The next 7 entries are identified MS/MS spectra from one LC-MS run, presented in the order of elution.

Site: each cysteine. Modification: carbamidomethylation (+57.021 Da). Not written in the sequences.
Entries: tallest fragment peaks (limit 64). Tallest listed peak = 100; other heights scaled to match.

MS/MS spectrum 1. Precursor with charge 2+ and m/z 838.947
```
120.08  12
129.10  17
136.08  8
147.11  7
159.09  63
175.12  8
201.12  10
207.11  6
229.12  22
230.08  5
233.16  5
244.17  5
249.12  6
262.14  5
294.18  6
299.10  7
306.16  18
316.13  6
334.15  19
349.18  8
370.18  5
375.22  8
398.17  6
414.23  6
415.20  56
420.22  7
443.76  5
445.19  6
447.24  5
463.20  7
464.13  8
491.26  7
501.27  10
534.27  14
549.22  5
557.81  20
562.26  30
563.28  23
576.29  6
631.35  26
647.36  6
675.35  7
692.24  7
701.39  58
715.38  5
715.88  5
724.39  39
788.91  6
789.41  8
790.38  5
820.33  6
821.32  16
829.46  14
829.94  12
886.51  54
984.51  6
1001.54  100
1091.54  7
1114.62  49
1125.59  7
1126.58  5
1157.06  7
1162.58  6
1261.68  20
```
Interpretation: VEWFLN[Deamidated]GKPLAASSR with an M+1 precursor (prob. 90%)
Annotated peaks:
120.08	Imm-F
159.09	Imm-W
175.12	y1
201.12	a2
229.12	b2
306.16	int. WF-CO
316.13	int. EW
334.15	int. WF
349.18	y3
414.23	int. LN[Deamidated]GK
415.20	b3
420.22	y4
443.76	y9++
447.24	int. WFL
463.20	int. EWF
491.26	y5
501.27	y10++
534.27	a4
557.81	y11++
562.26	b4
576.29	int. EWFL
631.35	y12++
647.36	a5
675.35	b5
701.39	y7
715.38	y13-H2O++
715.88	y13-NH3++
724.39	y13++
788.91	y14++
789.41	y14++ 13C
790.38	b6
886.51	y9
984.51	y10-NH3
1001.54	y10
1114.62	y11
1261.68	y12

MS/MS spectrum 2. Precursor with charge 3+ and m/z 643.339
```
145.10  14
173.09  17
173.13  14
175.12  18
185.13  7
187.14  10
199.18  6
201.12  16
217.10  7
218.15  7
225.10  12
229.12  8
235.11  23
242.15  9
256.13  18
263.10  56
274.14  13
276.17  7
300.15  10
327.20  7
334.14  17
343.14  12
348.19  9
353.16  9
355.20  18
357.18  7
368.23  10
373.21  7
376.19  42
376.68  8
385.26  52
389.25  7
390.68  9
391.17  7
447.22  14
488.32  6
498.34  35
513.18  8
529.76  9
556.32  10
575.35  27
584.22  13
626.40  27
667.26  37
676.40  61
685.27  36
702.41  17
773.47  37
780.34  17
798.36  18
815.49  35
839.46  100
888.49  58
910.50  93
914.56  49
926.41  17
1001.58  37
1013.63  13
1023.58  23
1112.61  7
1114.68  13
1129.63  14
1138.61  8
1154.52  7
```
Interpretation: SHQCATIQLDFQLPIR with an M+1 precursor (prob. 90%)
Annotated peaks:
175.12	y1
225.10	b2
334.14	b6-H2O++
343.14	b6++
353.16	b3
357.18	int. QLD
368.23	y3-NH3
376.19	int. LDF
385.26	y3
390.68	b7-H2O++
391.17	b7-NH3++
498.34	y4
513.18	b4
556.32	y9-H2O++
584.22	b5
626.40	y5
667.26	b6-H2O
685.27	b6
773.47	y6
780.34	b7-H2O
798.36	b7
888.49	y7
926.41	b8
1001.58	y8
1112.61	y9-NH3
1129.63	y9
1154.52	b10

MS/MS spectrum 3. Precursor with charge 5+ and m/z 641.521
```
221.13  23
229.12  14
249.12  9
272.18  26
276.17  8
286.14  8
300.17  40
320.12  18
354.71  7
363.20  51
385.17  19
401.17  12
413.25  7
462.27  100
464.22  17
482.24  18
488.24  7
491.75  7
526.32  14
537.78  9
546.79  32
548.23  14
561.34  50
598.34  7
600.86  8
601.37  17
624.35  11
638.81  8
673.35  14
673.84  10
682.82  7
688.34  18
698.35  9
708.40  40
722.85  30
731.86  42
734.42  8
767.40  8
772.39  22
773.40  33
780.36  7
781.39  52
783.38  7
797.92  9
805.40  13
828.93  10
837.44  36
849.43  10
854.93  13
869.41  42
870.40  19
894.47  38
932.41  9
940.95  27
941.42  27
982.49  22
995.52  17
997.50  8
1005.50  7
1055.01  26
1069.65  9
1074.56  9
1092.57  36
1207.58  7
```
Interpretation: TDKHPPKNWGDVSVFGDLDPTGEFVVSTR with an M+3 precursor (prob. 99%)
Annotated peaks:
229.12	int. DL
276.17	y2
286.14	int. GDL
320.12	int. FGD
354.71	y6++
363.20	y3
385.17	int. PTGE
401.17	int. GDLD
462.27	y4
464.22	b4-H2O
482.24	b4
488.24	b13+++
537.78	y10-H2O++
546.79	y10++
561.34	y5
638.81	b11++
688.34	b12++
708.40	y6
722.85	b13-H2O++
731.86	b13++
772.39	b14-H2O++
781.39	b14++
837.44	y7
854.93	b15++
894.47	y8
940.95	b17++
995.52	y9
997.50	b18++
1055.01	b19++
1074.56	y10-H2O
1092.57	y10
1207.58	y11

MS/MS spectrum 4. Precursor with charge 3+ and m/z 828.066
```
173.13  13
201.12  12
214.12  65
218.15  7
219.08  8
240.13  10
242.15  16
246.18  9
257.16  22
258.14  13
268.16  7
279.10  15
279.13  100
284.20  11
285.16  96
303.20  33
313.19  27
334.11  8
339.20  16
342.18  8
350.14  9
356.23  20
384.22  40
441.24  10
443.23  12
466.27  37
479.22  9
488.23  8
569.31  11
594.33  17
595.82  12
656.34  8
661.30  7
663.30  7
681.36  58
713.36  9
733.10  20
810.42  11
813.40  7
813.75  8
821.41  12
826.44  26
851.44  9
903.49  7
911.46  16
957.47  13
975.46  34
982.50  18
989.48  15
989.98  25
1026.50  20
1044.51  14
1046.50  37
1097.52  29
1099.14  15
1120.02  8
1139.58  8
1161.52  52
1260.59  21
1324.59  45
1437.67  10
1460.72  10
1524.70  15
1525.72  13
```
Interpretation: AAAAVGQSGLMSLYDAM[Oxidation]FSQYGVK with an M+1 precursor (prob. 99%)
Annotated peaks:
173.13	int. SL-CO
201.12	int. SL
214.12	b3
219.08	int. MS
240.13	int. SGL-H2O
242.15	int. AAV
246.18	y2
257.16	a4
258.14	int. SGL
279.10	int. YD
285.16	b4
303.20	y3
313.19	int. AAAV
334.11	int. DAM[Oxidation]
350.14	int. YDA
356.23	a5
384.22	b5
441.24	b6
466.27	y4
488.23	y8++
594.33	y5
656.34	b8
681.36	y6
713.36	b9
810.42	y7-H2O
826.44	b10
911.46	y8-CH4SO
975.46	y8
982.50	y9-CH4SO
1026.50	b12-H2O
1044.51	b12
1046.50	y9
1097.52	y10-CH4SO
1139.58	b13-H2O
1161.52	y10
1260.59	y11-CH4SO
1324.59	y11
1437.67	y12
1524.70	y13

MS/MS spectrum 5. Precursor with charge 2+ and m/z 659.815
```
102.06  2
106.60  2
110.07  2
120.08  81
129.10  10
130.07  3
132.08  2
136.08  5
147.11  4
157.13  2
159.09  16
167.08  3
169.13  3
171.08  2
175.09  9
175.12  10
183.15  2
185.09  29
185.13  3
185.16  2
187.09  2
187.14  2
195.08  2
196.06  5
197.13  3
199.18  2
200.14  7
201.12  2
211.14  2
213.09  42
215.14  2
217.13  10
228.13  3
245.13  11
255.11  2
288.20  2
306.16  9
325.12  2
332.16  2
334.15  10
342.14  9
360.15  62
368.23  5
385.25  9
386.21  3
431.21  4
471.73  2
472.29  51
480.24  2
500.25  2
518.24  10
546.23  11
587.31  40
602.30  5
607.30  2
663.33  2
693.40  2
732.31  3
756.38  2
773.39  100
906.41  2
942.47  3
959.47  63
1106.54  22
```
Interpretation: DPFWWDSPLR (prob. 99%)
Annotated peaks:
120.08	Imm-F
159.09	Imm-W
175.12	y1
183.15	int. PL-CO
185.09	a2
195.08	b2-H2O
211.14	int. PL
213.09	b2
217.13	int. PF-CO
245.13	int. PF
288.20	y2
306.16	int. FW-CO
332.16	a3
334.15	int. FW
342.14	b3-H2O
360.15	b3
368.23	y3-NH3
385.25	y3
431.21	int. PFW
471.73	y7-NH3++
472.29	y4
480.24	y7++
518.24	a4
546.23	b4
587.31	y5
602.30	y9++
732.31	b5
773.39	y6
959.47	y7
1106.54	y8

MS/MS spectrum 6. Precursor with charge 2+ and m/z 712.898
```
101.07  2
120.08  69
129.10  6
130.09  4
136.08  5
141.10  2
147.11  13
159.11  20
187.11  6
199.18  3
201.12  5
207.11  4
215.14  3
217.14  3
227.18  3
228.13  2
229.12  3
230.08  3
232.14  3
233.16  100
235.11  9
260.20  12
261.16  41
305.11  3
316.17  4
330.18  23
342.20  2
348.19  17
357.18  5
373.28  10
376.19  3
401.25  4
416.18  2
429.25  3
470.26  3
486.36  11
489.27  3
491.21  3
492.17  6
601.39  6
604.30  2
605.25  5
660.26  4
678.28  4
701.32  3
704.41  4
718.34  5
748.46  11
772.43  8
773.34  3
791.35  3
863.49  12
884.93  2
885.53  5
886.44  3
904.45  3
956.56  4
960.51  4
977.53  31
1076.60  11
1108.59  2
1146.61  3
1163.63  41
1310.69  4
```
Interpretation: LFSVNDFDLLLK with an M+1 precursor (prob. 99%)
Annotated peaks:
120.08	Imm-F
129.10	y1-H2O
130.09	y1-NH3
147.11	y1
159.11	int. SV-CO
187.11	int. SV
199.18	int. LL-CO
201.12	int. DL-CO
207.11	int. FS-CO
227.18	int. LL
229.12	int. DL
230.08	int. ND
233.16	a2
235.11	int. FS
260.20	y2
261.16	b2
330.18	b3-H2O
342.20	int. DLL
348.19	b3
373.28	y3
376.19	int. FDL
416.18	int. SVND
429.25	b4-H2O
486.36	y4
489.27	y8++
491.21	int. DFDL
601.39	y5
748.46	y6
863.49	y7
960.51	y8-NH3
977.53	y8
1076.60	y9
1146.61	y10-NH3
1163.63	y10
1310.69	y11

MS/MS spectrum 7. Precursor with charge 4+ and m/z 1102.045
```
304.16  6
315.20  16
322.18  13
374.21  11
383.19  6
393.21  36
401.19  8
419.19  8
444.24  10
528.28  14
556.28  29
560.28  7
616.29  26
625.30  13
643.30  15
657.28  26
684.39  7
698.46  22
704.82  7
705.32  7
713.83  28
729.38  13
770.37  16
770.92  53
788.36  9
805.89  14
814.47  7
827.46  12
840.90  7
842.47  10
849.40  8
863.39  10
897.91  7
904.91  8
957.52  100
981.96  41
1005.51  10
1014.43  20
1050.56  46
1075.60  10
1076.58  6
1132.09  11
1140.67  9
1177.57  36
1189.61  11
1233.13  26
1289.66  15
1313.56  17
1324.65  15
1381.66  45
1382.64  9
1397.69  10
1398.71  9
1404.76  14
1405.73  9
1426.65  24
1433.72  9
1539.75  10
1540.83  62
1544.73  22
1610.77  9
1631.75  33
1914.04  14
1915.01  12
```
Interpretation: TSDTGNIHGMPMAILASELSDYWPYLPGMDWQKPIISLR with an M+1 precursor (prob. 90%)
Annotated peaks:
374.21	int. PYL
528.28	int. PYLPG
657.28	b13++
698.46	y6
704.82	b14-H2O++
705.32	b14-NH3++
713.83	b14++
770.37	b15++
770.92	y13++
805.89	b16++
827.46	y14++
840.90	b17-NH3++
849.40	b17++
904.91	b18-H2O++
957.52	y16++
1014.43	b10
1050.56	y17++
1132.09	y18++
1140.67	y9
1189.61	y19++
1233.13	y20++
1289.66	y21++
1313.56	b13
1397.69	y23++
1426.65	b14
1539.75	b15
1540.83	y13
1610.77	b16
1914.04	y16
1915.01	y33++

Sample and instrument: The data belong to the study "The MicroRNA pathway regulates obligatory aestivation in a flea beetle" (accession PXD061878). The sample derives from Psylliodes chrysocephalus. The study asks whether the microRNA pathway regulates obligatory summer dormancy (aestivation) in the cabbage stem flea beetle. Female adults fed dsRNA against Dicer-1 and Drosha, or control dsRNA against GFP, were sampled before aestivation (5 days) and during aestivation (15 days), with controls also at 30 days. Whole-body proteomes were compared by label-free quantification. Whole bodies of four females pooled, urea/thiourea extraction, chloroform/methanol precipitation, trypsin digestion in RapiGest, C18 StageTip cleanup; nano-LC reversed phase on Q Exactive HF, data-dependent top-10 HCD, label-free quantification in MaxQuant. Peptides were generated by digestion with trypsin. Fragment ions were generated by HCD.